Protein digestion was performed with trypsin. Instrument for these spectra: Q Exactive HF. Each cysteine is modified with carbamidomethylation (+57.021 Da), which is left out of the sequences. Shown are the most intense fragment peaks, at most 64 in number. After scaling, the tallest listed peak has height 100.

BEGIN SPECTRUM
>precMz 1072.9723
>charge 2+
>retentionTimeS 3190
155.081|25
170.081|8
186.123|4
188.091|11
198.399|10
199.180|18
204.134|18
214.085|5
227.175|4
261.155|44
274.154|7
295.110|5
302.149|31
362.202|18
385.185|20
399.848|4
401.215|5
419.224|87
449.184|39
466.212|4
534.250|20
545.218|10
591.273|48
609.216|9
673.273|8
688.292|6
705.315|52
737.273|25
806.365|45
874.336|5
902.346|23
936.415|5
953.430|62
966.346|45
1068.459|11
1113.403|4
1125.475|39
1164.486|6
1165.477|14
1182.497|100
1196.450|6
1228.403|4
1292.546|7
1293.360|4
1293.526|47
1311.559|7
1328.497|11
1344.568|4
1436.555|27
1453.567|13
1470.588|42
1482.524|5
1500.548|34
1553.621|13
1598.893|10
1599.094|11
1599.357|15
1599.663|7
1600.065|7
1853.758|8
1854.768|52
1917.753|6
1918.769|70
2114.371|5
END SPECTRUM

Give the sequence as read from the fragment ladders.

The precursor sits at m/z 1072.9723 with charge 2+, so the neutral mass is 2143.930 Da.

y-ion series, C-terminus onward, starting at 19.018 (water plus a proton):
y2 204.134: +185.116 = a gap that may be G + K (this step gives no order)
y3 261.155: +57.021 = G
y4 362.202: +101.047 = T
y5 419.224: +57.022 = G
y6 534.250: +115.026 = D
y7 591.273: +57.023 = G
y8 705.315: +114.042 = N
y9 806.365: +101.050 = T
y10 953.430: +147.065 = F
y11 1068.459: +115.029 = D
y12 1125.475: +57.016 = G
y13 1182.497: +57.022 = G
y15 1470.588: +288.091 = a gap that may be C(+57.02) + Q (this step gives no order)
y? 1918.769: +448.181 = an open gap
Subtracting the last y ion from MH+: 226.17 = tentatively L/I + L/I

Together the steps give <226.17><448.181><288.091>GGDFTNGDGTG<185.116>, with each open stretch written as its mass.

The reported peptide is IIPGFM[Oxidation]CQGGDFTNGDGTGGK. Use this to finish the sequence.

The gap of 226.17 is II, calculated 226.168.
The gap of 448.181 is PGFM[Oxidation], calculated 448.178.
The gap of 288.091 is C[Carbamidomethyl]Q, calculated 288.089.
The gap of 185.116 is GK, calculated 185.116.
Its calculated mass is 2143.930 Da, and the precursor gives 2143.930.

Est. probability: 99%
Fragment assignments: y2+ = 204.134; y3+ = 261.155; y4+ = 362.202; y5+ = 419.224; y6+ = 534.250; y7+ = 591.273; y8+ = 705.315; y9+ = 806.365; y10+ = 953.430; y11+ = 1068.459; y12+ = 1125.475; y13+ = 1182.497; y15+ = 1470.588; y19+ = 1918.769; b2+ = 227.175; y2-H2O+ = 186.123; y5-H2O+ = 401.215; y8-NH3+ = 688.292; y13-H2O+ = 1164.486; y13-NH3+ = 1165.477; y14-H2O+ = 1292.546; y14-NH3+ = 1293.526; y15-NH3+ = 1453.567; y16-CH4SO+ = 1553.621; y17-NH3++ = 874.336; y18-H2O++ = 902.346; y19-CH4SO+ = 1854.768; a2+ = 199.180; int(PG) = 155.081; int(FM[Oxidation]) = 295.110; int(PGF) = 302.149; int(PGFM[Oxidation]) = 449.184; int(PGFM[Oxidation]C) = 609.216; int(PGFM[Oxidation]CQ) = 737.273